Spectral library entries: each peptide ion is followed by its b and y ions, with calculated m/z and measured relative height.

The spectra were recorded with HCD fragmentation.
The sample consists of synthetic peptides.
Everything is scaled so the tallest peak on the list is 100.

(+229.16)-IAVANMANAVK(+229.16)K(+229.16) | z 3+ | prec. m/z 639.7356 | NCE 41
* 343.254 62.0 = b1
* 367.270 3.0 = y2^2+
* 376.276 100.0 = y1
* 414.291 52.0 = b2
* 416.805 7.0 = y3^2+
* 452.323 8.0 = y4^2+
* 509.345 7.0 = y5^2+
* 513.360 41.0 = b3
* 544.863 4.0 = y6^2+
* 584.397 20.0 = b4
* 610.383 8.0 = y7^2+
* 667.405 7.0 = y8^2+
* 698.440 37.0 = b5
* 702.924 12.0 = y9^2+
* 733.534 18.0 = y2
* 752.458 8.0 = y10^2+
* 771.466 5.0 = b11^2+
* 787.976 19.0 = y11^2+
* 829.480 12.0 = b6
* 832.602 7.0 = y3
* 900.517 9.0 = b7
* 903.639 6.0 = y4
* 1017.682 8.0 = y5
* 1085.598 6.0 = b9
* 1088.719 7.0 = y6
* 1184.666 5.0 = b10

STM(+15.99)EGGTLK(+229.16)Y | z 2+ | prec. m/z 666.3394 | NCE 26
* 182.081 4.0 = y1
* 189.087 3.0 = b2
* 336.122 11.0 = b3
* 465.165 12.0 = b4
* 522.186 7.0 = b5
* 539.339 52.0 = y2
* 572.299 31.0 = y8^2+
* 575.802 21.0 = b9^2+
* 622.823 6.0 = y9^2+
* 652.423 43.0 = y3
* 753.471 33.0 = y4
* 793.340 5.0 = b8
* 810.492 51.0 = y5
* 867.514 100.0 = y6
* 996.556 80.0 = y7
* 1143.592 6.0 = y8

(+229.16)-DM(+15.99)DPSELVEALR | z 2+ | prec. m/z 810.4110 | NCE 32
* 175.119 19.0 = y1
* 288.203 2.0 = y2
* 345.197 15.0 = b1
* 359.240 15.0 = y3
* 488.283 2.0 = y4
* 492.233 2.0 = b2
* 587.351 2.0 = y5
* 607.260 33.0 = b3
* 700.435 9.0 = y6
* 829.478 3.0 = y7
* 916.510 1.0 = y8
* 920.387 8.0 = b6
* 1013.563 100.0 = y9
* 1033.471 6.0 = b7
* 1128.589 5.0 = y10
* 1132.539 3.0 = b8
* 1261.582 4.0 = b9
* 1275.625 3.0 = y11
* 1332.619 3.0 = b10
* 1445.703 2.0 = b11

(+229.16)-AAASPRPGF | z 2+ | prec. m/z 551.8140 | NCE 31
* 301.207 18.0 = b1
* 320.160 56.0 = y3
* 372.244 7.0 = b2
* 392.237 100.0 = b6^2+
* 443.282 15.0 = b3
* 469.274 12.0 = b8^2+
* 530.314 45.0 = b4
* 573.314 11.0 = y5
* 660.346 13.0 = y6
* 731.383 16.0 = y7
* 783.467 6.0 = b6
* 802.421 44.0 = y8

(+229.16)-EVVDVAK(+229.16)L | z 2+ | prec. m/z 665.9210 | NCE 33
* 359.213 64.0 = b1
* 458.281 47.0 = b2
* 489.360 19.0 = y2
* 557.350 26.0 = b3
* 560.397 27.0 = y3
* 600.374 100.0 = b7^2+
* 659.465 67.0 = y4
* 672.377 91.0 = b4
* 771.445 18.0 = b5
* 774.492 28.0 = y5
* 842.482 12.0 = b6
* 873.561 24.0 = y6
* 972.629 19.0 = y7

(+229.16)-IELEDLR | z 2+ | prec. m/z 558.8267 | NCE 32
* 175.119 9.9 = y1
* 288.203 100.0 = y2
* 343.254 6.6 = b1
* 403.230 2.2 = y3
* 472.297 5.5 = b2
* 585.381 3.3 = b3
* 645.357 2.2 = y5
* 714.424 6.6 = b4
* 829.450 85.7 = b5
* 942.535 3.3 = b6

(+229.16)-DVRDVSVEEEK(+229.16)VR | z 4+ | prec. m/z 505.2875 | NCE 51
* 175.119 58.0 = y1
* 274.187 15.0 = y2
* 300.687 8.0 = b3^2+
* 316.226 7.0 = y3^2+
* 345.197 100.0 = b1
* 358.200 28.0 = b4^2+
* 380.748 6.0 = y4^2+
* 407.735 4.0 = b5^2+
* 444.266 16.0 = b2
* 445.269 9.0 = y5^2+
* 451.251 13.0 = b6^2+
* 500.785 5.0 = b7^2+
* 509.790 3.0 = y6^2+
* 558.651 2.0 = y12^3+
* 559.324 4.0 = y7^2+
* 565.306 9.0 = b8^2+
* 600.367 1.0 = b3
* 602.840 5.0 = y8^2+
* 629.827 4.0 = b9^2+
* 652.375 2.0 = y9^2+
* 694.349 2.0 = b10^2+
* 709.888 1.0 = y10^2+
* 715.394 3.0 = b4
* 889.530 1.0 = y5
* 1018.573 2.0 = y6
* 1129.605 1.0 = b8